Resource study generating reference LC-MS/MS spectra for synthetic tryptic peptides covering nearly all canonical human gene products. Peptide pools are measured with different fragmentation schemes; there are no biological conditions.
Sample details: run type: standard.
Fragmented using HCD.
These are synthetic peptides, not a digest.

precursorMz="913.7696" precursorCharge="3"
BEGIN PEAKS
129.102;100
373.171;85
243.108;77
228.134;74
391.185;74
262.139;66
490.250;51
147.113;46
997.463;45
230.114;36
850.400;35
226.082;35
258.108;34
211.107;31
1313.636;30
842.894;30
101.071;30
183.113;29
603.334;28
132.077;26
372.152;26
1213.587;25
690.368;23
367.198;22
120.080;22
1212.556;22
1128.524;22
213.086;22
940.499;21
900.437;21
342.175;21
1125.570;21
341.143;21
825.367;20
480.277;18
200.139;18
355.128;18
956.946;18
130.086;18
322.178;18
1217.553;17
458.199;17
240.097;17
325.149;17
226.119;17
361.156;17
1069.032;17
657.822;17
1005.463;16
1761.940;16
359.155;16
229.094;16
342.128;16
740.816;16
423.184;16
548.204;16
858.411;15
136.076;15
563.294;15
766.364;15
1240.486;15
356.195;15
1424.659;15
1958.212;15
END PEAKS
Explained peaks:
147.113 y1
262.139 y2
391.185 y3
490.250 y4
603.334 y5
690.368 y6
850.400 y7
997.463 y8
1125.570 y9
1313.636 y11
842.894 y14^2
228.134 b2
356.195 b3
129.102 y1-H2O
130.086 y1-NH3
373.171 y3-H2O
1424.659 y12-H2O
211.107 b2-NH3
200.139 a2
229.094 internal-NN
230.114 internal-TQ
240.097 internal-QE-H2O
243.108 internal-NQ
258.108 internal-QE
341.143 internal-QET-H2O
342.175 internal-NNL
359.155 internal-QET
361.156 internal-C(cam)SL
372.152 internal-NQE
458.199 internal-TQNN
101.071 imm Q
120.080 imm F
Assignment: INQETQNNLNQETSKFC(cam)SLVEDK
P(correct): 0.99
Modified residues: carbamidomethylation on C17 | Chemical formula: C113H183N33O44S | Precursor mass error: +1.9 ppm | Share of listed intensity explained: 66% | Stretches of unproven order: I1-N2, E4-L9, N10-E12, T13-S14